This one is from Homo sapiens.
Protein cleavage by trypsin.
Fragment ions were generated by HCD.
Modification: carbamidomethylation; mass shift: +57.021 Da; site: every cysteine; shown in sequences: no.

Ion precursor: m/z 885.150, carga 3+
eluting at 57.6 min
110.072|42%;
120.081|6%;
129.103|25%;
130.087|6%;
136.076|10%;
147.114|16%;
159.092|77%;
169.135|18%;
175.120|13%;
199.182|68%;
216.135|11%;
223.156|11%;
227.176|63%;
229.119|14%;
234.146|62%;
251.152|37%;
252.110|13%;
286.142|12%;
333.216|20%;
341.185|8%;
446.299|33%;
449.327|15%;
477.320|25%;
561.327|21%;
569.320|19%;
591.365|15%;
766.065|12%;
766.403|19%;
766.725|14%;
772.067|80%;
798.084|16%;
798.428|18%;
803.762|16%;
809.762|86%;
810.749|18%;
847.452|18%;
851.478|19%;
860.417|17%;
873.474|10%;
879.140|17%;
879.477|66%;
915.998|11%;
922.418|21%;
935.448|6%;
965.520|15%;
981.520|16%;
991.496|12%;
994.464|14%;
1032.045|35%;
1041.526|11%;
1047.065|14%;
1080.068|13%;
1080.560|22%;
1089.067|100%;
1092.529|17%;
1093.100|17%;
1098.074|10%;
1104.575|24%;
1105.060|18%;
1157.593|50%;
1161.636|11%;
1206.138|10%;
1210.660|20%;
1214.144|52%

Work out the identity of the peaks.
y1+ +K 147.114, y2+ +S 234.146, y3+ +V 333.216, y4+ +L 446.299, y5+ +D 561.327, y15++ 851.478, y16++ +E 915.998, y17++ +M 981.520, y18++ +T 1032.045, y19++ +N 1089.067, y20++ +H 1157.593, y20+++ 772.067, y21++ +L 1214.144, y21+++ 809.762, y22+++ +I 847.452, b2+ +II 227.176, b4+ +LH 477.320, b5+ +N 591.365, b18++ 1047.065, b19++ +D 1104.575, b21++ +LV 1210.660, y1-H2O+ 129.103, y1-NH3+ 130.087, y2-H2O+ 216.135, y19-H2O++ 1080.068, y19-NH3++ 1080.560, a2+ 199.182, a4+ 449.327, precursor-H2O+++ 879.140, precursor-NH3+++ 879.477, int LH-CO 223.156, int LD 229.119, int LH 251.152, int HN 252.110, H immonium 110.072

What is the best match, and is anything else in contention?
IILHNTMESLLERGEKLDDLVSK
ID confidence: firm, 99%
Runners-up: n/a